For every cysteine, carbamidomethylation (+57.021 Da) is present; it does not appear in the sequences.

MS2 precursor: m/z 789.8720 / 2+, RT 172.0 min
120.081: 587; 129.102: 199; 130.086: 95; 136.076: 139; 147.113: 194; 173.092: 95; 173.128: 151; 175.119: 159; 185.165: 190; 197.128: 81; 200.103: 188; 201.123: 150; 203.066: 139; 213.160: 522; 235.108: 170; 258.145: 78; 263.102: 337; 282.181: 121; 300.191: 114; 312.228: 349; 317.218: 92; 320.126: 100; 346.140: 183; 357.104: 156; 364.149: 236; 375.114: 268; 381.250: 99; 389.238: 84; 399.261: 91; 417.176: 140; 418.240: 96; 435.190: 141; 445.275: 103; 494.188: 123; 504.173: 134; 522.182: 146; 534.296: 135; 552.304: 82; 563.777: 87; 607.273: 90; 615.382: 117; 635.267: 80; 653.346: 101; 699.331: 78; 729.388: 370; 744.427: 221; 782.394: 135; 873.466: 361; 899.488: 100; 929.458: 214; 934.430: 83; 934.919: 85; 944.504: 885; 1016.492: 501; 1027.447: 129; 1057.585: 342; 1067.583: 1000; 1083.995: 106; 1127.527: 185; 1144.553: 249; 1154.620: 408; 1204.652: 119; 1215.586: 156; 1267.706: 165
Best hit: FDTAQSFETYLEK
Probability correct: 99%
Next best: none
Modifications: none
Molecular formula: C72H103N15O25
Theoretical neutral mass: 1577.7250 Da
Precursor mass error: +2.8 ppm
Cleavages seen: 10 of 12
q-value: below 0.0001
Explained peaks:
  120.081 imm. F
  129.102 y_1-18
  130.086 y_1-17
  136.076 imm. Y
  147.113 y_1
  235.108 a_2
  258.145 y_2-18
  263.102 b_2
  346.140 b_3-18
  364.149 b_3
  389.238 y_3
  417.176 b_4-18
  435.190 b_4
  534.296 y_4-18
  552.304 y_4
  563.777 y_9-18^2
  653.346 y_5
  782.394 y_6
  929.458 y_7
  1016.492 y_8
  1027.447 b_9
  1127.527 y_9-17
  1144.553 y_9
  1215.586 y_10
Another precursor seems to contribute: SDGDFLAEEAVQAVK (2+, m/z 789.89): b_2 203.066, y_3 317.218, b_4 375.114, y_4 445.275, b_5 522.182, y_6 615.382, b_6 635.267, y_7 744.427, y_8 873.466, y_9 944.504, y_10 1057.585, y_11 1204.652

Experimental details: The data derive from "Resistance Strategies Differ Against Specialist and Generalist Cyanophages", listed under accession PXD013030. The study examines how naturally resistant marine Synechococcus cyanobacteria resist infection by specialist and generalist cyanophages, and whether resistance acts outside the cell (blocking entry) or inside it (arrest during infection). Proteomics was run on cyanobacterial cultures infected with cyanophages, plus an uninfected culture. Sample details: organism: Synechococcus; treatment: cyanophage infection. For digestion, trypsin was used. Instrument: Q Exactive; fragmentation: HCD.